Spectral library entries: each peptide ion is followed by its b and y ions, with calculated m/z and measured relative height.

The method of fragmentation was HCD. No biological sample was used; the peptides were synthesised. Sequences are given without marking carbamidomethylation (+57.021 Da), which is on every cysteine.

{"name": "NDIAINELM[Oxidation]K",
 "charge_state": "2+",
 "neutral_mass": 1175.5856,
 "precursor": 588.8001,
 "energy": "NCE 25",
 "productMz": [834.439, 230.077, 343.161, 763.402, 650.318, 947.523, 414.198, 147.113, 474.265, 294.148, 407.232, 527.282, 1062.550, 1030.487, 536.275],
 "intensity": [100, 50, 48, 47, 36, 28, 26, 14, 10, 8, 6, 5, 2, 2, 2],
 "ann": ["y7", "b2", "b3", "y6", "y5", "y8", "b4", "y1", "y8++", "y2", "y3", "b5", "y9", "b9", "y4"]}

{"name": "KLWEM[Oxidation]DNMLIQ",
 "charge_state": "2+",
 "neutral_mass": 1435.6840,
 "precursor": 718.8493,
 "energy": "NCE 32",
 "productMz": [147.076, 1064.454, 1177.538, 260.160, 933.413, 532.731, 467.210, 1290.622, 242.186, 557.308],
 "intensity": [100, 77, 63, 46, 39, 16, 13, 13, 8, 6],
 "ann": ["y1", "b8", "b9", "y2", "b7", "b8++", "b7++", "b10", "b2", "b4"]}

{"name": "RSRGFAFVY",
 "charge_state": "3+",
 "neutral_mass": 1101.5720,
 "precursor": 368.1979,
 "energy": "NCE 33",
 "productMz": [411.722, 182.081, 338.188, 675.369, 822.437, 302.669, 461.256, 604.331, 229.135, 200.624, 281.150, 400.242],
 "intensity": [100, 82, 80, 26, 22, 12, 7, 4, 4, 3, 1, 1],
 "ann": ["b7++", "y1", "b6++", "b6", "b7", "b5++", "b8++", "b5", "b4++", "b3++", "y2", "b3"]}

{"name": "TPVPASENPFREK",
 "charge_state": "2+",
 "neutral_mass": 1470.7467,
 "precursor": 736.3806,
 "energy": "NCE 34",
 "productMz": [1174.585, 587.796, 199.108, 298.176, 1006.495, 676.378, 1077.532, 790.421, 1273.654, 637.330, 919.463, 539.270, 503.751, 685.857, 432.257, 395.229, 147.113, 466.266, 276.155, 663.328, 1370.706, 682.341, 796.384, 395.714],
 "intensity": [100, 66, 39, 24, 14, 13, 11, 10, 9, 6, 4, 3, 3, 2, 2, 2, 2, 1, 1, 1, 1, 1, 1, 1],
 "ann": ["y10", "y10++", "b2", "b3", "y8", "y5", "y9", "y6", "y11", "y11++", "y7", "y9++", "y8++", "y12++", "y3", "b4", "y1", "b5", "y2", "b12++", "y12", "b7", "b8", "y6++"]}

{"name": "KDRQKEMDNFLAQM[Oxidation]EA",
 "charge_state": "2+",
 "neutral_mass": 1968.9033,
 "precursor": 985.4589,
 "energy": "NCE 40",
 "productMz": [1031.494, 366.133, 646.806, 400.230, 528.289, 656.384, 573.272, 785.426, 738.867, 1145.537, 916.467, 516.251, 703.348, 244.129, 219.098, 1292.605],
 "intensity": [100, 61, 53, 42, 35, 35, 33, 29, 28, 21, 18, 18, 17, 10, 10, 9],
 "ann": ["b8", "y3", "b10++", "b3", "b4", "b5", "b9++", "b6", "b12++", "b9", "b7", "b8++", "b11++", "b2", "y2", "b10"]}

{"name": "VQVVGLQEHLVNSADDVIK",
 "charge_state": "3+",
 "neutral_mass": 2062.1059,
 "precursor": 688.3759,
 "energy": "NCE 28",
 "productMz": [228.134, 918.497, 327.203, 819.428, 868.963, 861.431, 147.113, 260.197, 960.500, 790.918, 747.388, 734.376, 1073.584, 359.265, 605.825, 426.271, 1210.643, 474.292, 552.314],
 "intensity": [100, 60, 32, 31, 31, 14, 13, 9, 9, 7, 5, 5, 4, 4, 3, 3, 3, 3, 2],
 "ann": ["b2", "y17++", "b3", "y15++", "y16++", "y8", "y1", "y2", "y9", "y14++", "y7", "y13++", "y10", "y3", "y11++", "b4", "y11", "y4", "b10++"]}

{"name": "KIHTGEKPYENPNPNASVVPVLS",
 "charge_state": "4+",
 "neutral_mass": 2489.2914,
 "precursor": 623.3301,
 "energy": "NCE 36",
 "productMz": [754.878, 219.134, 106.050, 110.071, 649.330, 415.255, 988.995, 939.461, 597.632, 592.309, 860.426, 895.945, 573.953, 1038.529, 503.588, 379.245, 697.857, 666.357, 242.186, 794.452, 803.405, 127.087, 626.643, 465.574, 1297.654, 397.730, 333.682, 750.378, 514.324, 433.223, 446.256, 352.194],
 "intensity": [100, 67, 47, 47, 46, 32, 31, 31, 29, 19, 18, 16, 15, 15, 14, 12, 10, 10, 9, 8, 6, 6, 4, 4, 4, 3, 3, 3, 3, 2, 2, 2],
 "ann": ["b13++", "y2", "y1", "imm H", "b11++", "y4", "b18++", "b17++", "b16+++", "b10++", "b15++", "b16++", "b15+++", "b19++", "b13+++", "b3", "b12++", "b6", "b2", "b7", "b14++", "b3+++", "b17+++", "b12+++", "b11", "b7++", "b6++", "y21+++", "y5", "b11+++", "b8++", "b9+++"]}